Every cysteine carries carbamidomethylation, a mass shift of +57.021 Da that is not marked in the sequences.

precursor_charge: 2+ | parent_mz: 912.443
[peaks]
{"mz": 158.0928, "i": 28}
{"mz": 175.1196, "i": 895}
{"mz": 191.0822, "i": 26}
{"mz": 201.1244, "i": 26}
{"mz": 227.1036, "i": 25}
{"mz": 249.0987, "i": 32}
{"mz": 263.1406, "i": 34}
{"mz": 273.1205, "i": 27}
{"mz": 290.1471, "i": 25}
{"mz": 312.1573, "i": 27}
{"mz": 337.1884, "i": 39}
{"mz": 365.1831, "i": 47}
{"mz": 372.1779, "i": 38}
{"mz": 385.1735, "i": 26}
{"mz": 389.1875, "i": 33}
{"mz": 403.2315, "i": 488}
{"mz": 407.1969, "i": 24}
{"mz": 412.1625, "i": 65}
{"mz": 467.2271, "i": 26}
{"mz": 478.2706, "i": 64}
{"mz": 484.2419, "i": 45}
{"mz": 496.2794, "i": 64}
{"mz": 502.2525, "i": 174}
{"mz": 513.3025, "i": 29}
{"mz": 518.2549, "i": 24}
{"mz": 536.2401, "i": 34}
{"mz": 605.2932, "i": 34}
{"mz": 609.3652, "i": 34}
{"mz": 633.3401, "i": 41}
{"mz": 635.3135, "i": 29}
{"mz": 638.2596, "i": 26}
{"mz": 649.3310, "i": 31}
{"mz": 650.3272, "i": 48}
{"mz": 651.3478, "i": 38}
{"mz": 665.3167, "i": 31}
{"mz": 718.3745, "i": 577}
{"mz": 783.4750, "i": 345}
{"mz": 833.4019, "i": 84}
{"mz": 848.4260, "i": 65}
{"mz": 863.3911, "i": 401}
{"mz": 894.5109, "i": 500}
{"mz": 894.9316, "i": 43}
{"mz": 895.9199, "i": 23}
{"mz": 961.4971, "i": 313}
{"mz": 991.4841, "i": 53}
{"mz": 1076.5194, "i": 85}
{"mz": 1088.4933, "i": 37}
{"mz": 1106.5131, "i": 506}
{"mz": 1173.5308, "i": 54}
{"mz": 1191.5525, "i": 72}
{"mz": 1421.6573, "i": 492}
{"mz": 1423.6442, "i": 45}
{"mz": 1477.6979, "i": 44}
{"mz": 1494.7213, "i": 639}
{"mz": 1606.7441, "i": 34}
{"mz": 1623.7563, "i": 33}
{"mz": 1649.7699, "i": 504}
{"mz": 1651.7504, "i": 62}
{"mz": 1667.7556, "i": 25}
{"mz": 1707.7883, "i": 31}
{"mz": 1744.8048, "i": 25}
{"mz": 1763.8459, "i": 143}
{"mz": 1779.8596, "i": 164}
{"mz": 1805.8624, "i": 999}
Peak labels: 175.1196 -> y1+, 1494.7213 -> y12+, 718.3745 -> y6+, 1106.5131 -> b9+, 1649.7699 -> b14+, 1421.6573 -> b12+, 403.2315 -> y3+, 863.3911 -> b7+, 961.4971 -> y8+, 1076.5194 -> y9+, 833.4019 -> y7+, 1191.5525 -> y10+, 1173.5308 -> y10-H2O+, 991.4841 -> b8+, 1477.6979 -> y12-NH3+, 633.3401 -> b5+, 1088.4933 -> b9-H2O+, 1606.7441 -> y13-NH3+, 605.2932 -> y5+, 1623.7563 -> y13+, 1707.7883 -> y14-NH3+, 158.0928 -> y1-NH3+, 273.1205 -> y2-NH3+, 312.1573 -> b3-H2O+, 201.1244 -> b2+, 290.1471 -> y2+, 518.2549 -> y4+
Match: VTEFRDDKDLSDIDR (almost certain)
Elemental formula: C76H122N22O30
Monoisotopic mass: 1822.8697 Da
Backbone bonds with an ion: 12 of 14
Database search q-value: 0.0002
Order not shown by the fragments: V1-T2, F4-R5

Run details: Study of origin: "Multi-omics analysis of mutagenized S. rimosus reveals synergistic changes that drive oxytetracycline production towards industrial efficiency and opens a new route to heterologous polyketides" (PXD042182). Sample species: Streptomyces rimosus subsp. rimosus. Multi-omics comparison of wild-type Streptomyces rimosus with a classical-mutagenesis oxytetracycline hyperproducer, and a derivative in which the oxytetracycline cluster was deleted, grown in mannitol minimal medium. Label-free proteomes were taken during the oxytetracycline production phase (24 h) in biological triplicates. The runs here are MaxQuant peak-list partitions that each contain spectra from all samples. Sample details: material: cells. Digestion was done with trypsin. Analysis was carried out on Q Exactive HF. Where isotope peaks gave a fragment's charge, it was converted to its singly charged m/z.